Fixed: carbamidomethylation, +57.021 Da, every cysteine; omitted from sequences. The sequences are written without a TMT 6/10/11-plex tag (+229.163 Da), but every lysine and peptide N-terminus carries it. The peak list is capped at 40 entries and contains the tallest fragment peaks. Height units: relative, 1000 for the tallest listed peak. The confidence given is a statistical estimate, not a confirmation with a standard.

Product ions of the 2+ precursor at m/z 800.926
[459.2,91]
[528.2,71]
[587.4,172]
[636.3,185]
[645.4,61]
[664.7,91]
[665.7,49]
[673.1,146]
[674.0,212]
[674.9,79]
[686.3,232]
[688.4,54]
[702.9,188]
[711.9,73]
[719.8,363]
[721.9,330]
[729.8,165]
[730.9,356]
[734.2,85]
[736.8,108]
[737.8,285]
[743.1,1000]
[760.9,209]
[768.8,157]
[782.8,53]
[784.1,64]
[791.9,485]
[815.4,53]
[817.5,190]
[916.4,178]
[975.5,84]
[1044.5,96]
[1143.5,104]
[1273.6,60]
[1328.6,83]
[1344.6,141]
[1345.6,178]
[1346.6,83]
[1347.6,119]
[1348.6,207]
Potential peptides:
1. KTESAS[+79.9663]VQGR - almost certain, 98%
Formula: C58[13C]8H116N17[15N]2O24P | Explained intensity: 31% | Source protein: Ribosome-binding protein 1 (RRBP1, Q9P2E9) | Neutral mass: 1599.837 Da
Fragment annotation:
y4: 459.2
y5-H3PO4: 528.2
b1: 587.4
b8-H3PO4++: 636.3
y7-H3PO4: 686.3
b2: 688.4
y7: 784.1
precursor-H2O++: 791.9
y8-H3PO4: 815.4
b3: 817.5
y9-H3PO4: 916.4
b5: 975.5
b6-H3PO4: 1044.5
b7-H3PO4: 1143.5
b9-H3PO4: 1328.6

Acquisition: Sample from Homo sapiens. Experimental condition: material: liver biopsy; clinical group: chronic hepatitis C virus infection; treatment: before and after direct-acting antiviral therapy mixed in TMT plex. Instrument used: Orbitrap Fusion. Fragment tolerance: 0.5 m/z.